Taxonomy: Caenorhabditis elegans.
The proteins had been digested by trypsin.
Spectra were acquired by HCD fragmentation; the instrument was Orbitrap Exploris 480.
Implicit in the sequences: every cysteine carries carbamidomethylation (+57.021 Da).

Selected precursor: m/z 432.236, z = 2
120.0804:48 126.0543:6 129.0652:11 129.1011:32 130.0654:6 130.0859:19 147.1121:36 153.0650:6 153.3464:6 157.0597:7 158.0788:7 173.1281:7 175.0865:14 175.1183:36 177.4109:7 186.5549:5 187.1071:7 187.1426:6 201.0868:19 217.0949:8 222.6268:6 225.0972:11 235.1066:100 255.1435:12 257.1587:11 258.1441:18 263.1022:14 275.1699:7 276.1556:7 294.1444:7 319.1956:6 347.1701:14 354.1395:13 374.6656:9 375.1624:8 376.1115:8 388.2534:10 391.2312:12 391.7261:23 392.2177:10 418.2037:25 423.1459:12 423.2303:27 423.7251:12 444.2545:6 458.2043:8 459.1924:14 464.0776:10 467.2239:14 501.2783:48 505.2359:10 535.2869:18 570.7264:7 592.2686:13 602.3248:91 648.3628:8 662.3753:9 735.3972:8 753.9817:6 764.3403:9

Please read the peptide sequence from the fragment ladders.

Precursor m/z = 432.236, charge = 2+, neutral mass = 862.457 Da.

y ladder, starting at 19.018 for water plus a proton, read from the C-terminus:
y1 147.1121: +128.0943 = K
y2 275.1699: +128.0578 = Q
y3 388.2534: +113.0835 = L/I
y4 535.2869: +147.0335 = M(+15.99)
y6 735.3972: +200.1103 = a mass that would fit L/I + S, or T + V
Difference between MH+ and the last y ion: 128.07 = Q

Result: Q<200.1103>M(ox)LQK, incomplete where a mass is shown. I and L are not distinguished.

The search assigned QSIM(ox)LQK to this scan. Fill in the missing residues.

200.1103 = SI (calculated 200.116)
Whole peptide: calculated 862.458 Da, measured 862.457.

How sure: 99%
Assignments: y1 = 147.11; y1-H2O = 129.10; parent-H2O++ = 423.23; y1-NH3 = 130.09; y4 = 535.29; y2-NH3 = 258.14; b4-NH3 = 459.19; parent-NH3++ = 423.73; y2-H2O = 257.16; y3 = 388.25; b4-H2O = 458.20; y6 = 735.40; y2 = 275.17